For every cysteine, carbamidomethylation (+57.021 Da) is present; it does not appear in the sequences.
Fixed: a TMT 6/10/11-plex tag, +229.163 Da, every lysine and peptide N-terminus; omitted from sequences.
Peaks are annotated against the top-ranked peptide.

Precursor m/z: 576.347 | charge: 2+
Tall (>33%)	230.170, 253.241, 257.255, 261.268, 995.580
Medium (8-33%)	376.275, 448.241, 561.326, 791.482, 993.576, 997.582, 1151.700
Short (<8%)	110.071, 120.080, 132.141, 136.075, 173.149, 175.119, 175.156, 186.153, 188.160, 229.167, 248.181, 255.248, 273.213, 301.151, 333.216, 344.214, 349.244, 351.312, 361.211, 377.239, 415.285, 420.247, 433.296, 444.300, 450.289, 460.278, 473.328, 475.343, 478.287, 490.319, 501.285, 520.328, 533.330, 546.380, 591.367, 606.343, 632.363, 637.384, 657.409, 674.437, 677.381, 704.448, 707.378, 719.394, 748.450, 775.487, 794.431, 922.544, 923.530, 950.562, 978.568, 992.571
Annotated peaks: 376.275 y1 +K, 433.296 y2 +G, 520.328 y3 +S, 591.367 y4 +A, 704.448 y5 +L, 791.482 y6 +S, 361.211 b1 +M, 448.241 b2 +S, 561.326 b3 +L, 632.363 b4 +A, 719.394 b5 +S, 415.285 y2-18, 344.214 y5-17^2, 333.216 a1, 420.247 a2, 533.330 a3, 230.170 whole tag
Suggested sequence: MSLASGK 90%
Mods: only the fixed ones
Chemical formula: C44[13C]8H92N10[15N]2O14S
Theoretical neutral mass: 1150.6786 Da
Cleavages seen: 6 of 6
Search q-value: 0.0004
Taxon: Mytilus galloprovincialis
Precursor neutral mass: 1150.679 Da

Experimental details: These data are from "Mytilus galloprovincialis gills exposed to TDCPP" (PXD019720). The sample comes from Mytilus galloprovincialis. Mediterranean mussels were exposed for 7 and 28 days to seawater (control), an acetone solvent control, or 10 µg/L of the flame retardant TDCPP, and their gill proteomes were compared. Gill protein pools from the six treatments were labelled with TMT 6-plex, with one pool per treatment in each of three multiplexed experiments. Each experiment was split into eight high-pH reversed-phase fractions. Sample details: run type: fraction series; material: gills; mixed conditions: control, solvent control (acetone) and TDCPP 10 µg/L at 7 and 28 days; extract: high pH reversed-phase peptide fraction; fraction: fraction 7. The protein sample was treated with trypsin for digestion. MS/MS acquired on LTQ Orbitrap Elite.